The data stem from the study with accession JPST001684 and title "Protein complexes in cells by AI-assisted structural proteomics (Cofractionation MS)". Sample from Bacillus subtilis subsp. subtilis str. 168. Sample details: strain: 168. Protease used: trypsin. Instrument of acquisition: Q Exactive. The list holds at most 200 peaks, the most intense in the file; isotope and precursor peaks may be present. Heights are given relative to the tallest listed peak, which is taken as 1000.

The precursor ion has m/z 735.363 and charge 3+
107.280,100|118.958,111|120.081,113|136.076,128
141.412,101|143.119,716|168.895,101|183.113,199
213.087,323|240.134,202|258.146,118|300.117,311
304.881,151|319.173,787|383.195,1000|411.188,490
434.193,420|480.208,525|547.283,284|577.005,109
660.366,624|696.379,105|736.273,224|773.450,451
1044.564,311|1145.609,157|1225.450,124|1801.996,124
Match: [-17.0265]-QEGISVPDSYTGDVILLDGSR (0.90)
PTMs: cyclisation to pyroglutamate on the N-terminus; Elemental formula: C95H150N24O36; Share of listed intensity explained: 61%; Cleavages seen: 8 of 20; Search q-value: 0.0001; Neutral mass: 2203.067 Da
Interpreted peaks: 136.076 [Imm-Y], 213.087 [a2], 240.134 [internal GIS-H2O], 258.146 [internal GIS], 300.117 [internal PDS], 319.173 [y3], 411.188 [b4], 434.193 [y4], 480.208 [b5-H2O], 547.283 [y5], 660.366 [y6], 773.450 [y7], 1044.564 [y10], 1145.609 [y11]